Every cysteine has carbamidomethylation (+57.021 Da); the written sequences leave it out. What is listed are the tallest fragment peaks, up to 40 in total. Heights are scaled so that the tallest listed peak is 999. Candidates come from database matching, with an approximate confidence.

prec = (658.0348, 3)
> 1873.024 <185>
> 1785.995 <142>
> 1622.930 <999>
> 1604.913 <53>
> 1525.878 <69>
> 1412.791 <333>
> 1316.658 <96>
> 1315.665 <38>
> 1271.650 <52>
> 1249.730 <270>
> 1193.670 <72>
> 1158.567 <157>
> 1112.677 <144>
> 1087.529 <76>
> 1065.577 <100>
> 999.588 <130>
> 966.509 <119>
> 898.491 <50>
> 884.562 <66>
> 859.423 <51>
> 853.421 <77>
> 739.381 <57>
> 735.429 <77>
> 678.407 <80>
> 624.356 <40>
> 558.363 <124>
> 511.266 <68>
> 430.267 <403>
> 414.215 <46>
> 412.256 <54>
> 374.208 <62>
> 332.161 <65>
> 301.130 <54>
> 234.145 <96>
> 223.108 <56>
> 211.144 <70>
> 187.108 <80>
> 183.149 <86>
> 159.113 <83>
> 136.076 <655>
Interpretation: VSYPIYHIDNIVKPVSK (confident)
Mods: none
Chemical formula: C93H146N22O25
Calculated mass: 1971.0829 Da
Precursor error: -0.2 ppm
Explained intensity: 81%
Cleavages seen: 13 of 16
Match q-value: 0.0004
Observed mass: 1971.083 Da
Order taken from the database: N10-I11, P14-V15, S16-K17
Annotation:
- 136.08: imm Y
- 159.11: a2
- 183.15: int. PI-CO
- 187.11: b2
- 211.14: int. PI
- 234.15: y2
- 301.13: int. YH
- 332.16: b3-H2O
- 374.21: int. YPI
- 412.26: y4-H2O
- 414.22: int. IYH
- 430.27: y4
- 511.27: int. PIYH
- 558.36: y5
- 624.36: int. PIYHI
- 739.38: int. PIYHID
- 884.56: y8
- 999.59: y9
- 1112.68: y10
- 1249.73: y11
- 1315.67: b11
- 1412.79: y12
- 1525.88: y13
- 1604.91: y14-H2O
- 1622.93: y14
- 1786.00: y15
- 1873.02: y16

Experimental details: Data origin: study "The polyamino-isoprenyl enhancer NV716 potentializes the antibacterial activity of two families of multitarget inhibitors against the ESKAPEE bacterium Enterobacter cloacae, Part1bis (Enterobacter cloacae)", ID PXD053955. The sample was prepared from Enterobacter cloacae. Sample details: strain: ATCC 23355; material: cell lysate; extract: streptavidin enrichment of click-labelled proteins. Enzyme: trypsin. Data were collected on Q Exactive Plus. The peak lists were processed by MaxQuant, which moves fragments of known charge to their 1+ m/z.